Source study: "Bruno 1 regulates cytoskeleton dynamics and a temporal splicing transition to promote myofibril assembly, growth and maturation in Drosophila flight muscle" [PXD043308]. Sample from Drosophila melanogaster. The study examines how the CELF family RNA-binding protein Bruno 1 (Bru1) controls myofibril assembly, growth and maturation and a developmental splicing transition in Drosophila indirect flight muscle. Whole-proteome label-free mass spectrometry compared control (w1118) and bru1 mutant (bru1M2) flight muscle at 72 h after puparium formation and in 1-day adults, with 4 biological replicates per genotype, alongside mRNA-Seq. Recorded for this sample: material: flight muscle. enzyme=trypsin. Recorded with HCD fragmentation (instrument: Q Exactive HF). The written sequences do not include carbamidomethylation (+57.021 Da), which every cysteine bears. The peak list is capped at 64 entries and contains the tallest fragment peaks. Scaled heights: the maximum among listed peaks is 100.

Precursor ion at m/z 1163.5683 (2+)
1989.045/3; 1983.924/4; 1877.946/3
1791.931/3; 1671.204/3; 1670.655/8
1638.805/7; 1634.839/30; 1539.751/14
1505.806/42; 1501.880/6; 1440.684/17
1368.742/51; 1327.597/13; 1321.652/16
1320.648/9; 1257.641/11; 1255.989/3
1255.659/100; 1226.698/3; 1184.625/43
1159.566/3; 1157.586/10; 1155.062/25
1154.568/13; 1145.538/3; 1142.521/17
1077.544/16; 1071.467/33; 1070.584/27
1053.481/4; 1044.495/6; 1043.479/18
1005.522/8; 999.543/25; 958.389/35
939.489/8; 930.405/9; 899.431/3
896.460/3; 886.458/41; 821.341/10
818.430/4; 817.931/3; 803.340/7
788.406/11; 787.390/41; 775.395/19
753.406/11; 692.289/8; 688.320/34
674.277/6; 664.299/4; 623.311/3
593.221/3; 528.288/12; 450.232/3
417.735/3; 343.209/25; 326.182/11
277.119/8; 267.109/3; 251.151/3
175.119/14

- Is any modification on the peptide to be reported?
  None.

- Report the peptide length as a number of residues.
  It contains 22 residues.

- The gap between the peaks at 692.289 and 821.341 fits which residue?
  Spacing 129.052 -> glutamate (E), residue mass 129.043.

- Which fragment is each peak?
  - y1 +R, 175.119
- y3 +PA, 343.209
- y5 +GQ, 528.288
- y6 +C, 688.320
- y7 +V, 787.390
- y8 +V, 886.458
- y9 +I, 999.543
- y10 +A, 1070.584
- y11 +N, 1184.625
- y12 +A, 1255.659
- y13 +L, 1368.742
- y14 +H, 1505.806
- y14++, 753.406
- y15 +E, 1634.839
- y15++, 817.931
- y18 +SGV, 1877.946
- y18++, 939.489
- y20++ +FE, 1077.544
- b6, 593.221
- b7 +V, 692.289
- b8 +E, 821.341
- b9 +H, 958.389
- b10 +L, 1071.467
- b11 +A, 1142.521
- b13 +NA, 1327.597
- b13++, 664.299
- b14 +I, 1440.684
- b15 +V, 1539.751
- b16 +V, 1638.805
- b19 +CGQ, 1983.924
- y3-NH3, 326.182
- b7-H2O, 674.277
- a10, 1043.479
- precursor-H2O++, 1154.568
- precursor-NH3++, 1155.062
- internal-HL, 251.151
- internal-EH, 267.109
- internal-FE, 277.119
- y15++ 13C, 818.430

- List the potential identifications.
  GDFESGVEHLANAIVVCGQPAR
Est. probability: 99%

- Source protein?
  LD34461p (Tom20, Q95RF6), residues 85 to 106.

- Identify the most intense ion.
  m/z 1255.659 is identified as y12, representing the last 12 residues (ANAIVVCGQPAR), charge 1+.